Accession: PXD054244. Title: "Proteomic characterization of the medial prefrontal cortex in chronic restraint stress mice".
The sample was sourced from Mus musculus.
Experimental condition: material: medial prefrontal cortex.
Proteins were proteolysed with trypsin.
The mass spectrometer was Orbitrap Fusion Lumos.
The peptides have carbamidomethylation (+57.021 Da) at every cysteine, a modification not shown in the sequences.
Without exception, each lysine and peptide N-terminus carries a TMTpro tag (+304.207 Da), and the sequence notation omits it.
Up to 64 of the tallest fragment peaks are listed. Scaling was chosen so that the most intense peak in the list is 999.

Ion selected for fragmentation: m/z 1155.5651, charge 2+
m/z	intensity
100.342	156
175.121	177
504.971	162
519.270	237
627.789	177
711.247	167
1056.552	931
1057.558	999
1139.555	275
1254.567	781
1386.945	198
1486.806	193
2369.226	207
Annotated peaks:
- 175.121: y1
- 519.270: y4
- 1056.552: y9
- 1139.555: b7
- 1254.567: b8
- 627.789: b8++
- 1057.558: y9 isotope
Peptide matches:
1. DRGPMYDDPTLPEGWTR, strong
Modifications: only the fixed ones | Chemical formula: C95[13C]7H153N25[15N]2O32S | Monoisotopic mass: 2309.1071 Da | Share of listed intensity explained: 77% | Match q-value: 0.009 | Protein: Methyl-CpG-binding protein 2 (Mecp2, Q9Z2D6) | Organism: Mus musculus | Measured neutral mass: 2309.116 Da | Residues whose order the peaks leave open: D1-D7, P9-E13, G14-T16